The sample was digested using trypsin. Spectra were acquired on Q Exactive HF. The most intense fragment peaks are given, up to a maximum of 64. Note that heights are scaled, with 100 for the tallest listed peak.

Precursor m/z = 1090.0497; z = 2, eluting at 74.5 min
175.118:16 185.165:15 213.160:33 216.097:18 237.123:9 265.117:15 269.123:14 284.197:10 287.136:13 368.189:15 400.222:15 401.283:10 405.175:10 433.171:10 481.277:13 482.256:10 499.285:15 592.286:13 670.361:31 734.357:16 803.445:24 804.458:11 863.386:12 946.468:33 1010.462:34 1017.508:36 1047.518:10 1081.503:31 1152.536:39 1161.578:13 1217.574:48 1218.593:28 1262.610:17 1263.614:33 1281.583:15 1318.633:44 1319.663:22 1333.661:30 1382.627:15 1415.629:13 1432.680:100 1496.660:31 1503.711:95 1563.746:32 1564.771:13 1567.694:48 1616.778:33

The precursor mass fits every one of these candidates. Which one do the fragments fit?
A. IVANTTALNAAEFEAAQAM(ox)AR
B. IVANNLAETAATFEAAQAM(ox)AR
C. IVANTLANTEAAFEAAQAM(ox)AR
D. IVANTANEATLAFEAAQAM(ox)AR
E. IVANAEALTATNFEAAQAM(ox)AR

Best fit: C
Matched fragment ions of the b and y series: 8 for A, 6 for B, 13 for C, 8 for D and 6 for E.

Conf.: very high, 99%
Fragment annotation:
1432.680: y14-CH4SO
1503.711: y15-CH4SO
1567.694: y15
1318.633: y13-CH4SO
1152.536: y11
1017.508: y10-CH4SO
1010.462: y9
213.160: b2
946.468: y9-CH4SO
670.361: y7-CH4SO
1081.503: y10
1496.660: y14
175.118: y1
734.357: y7
185.165: a2
1281.583: y12
1382.627: y13
499.285: b5
269.123: internal ANT-H2O
287.136: internal ANT
481.277: b5-H2O
592.286: y5
863.386: y8
482.256: b5-NH3
284.197: b3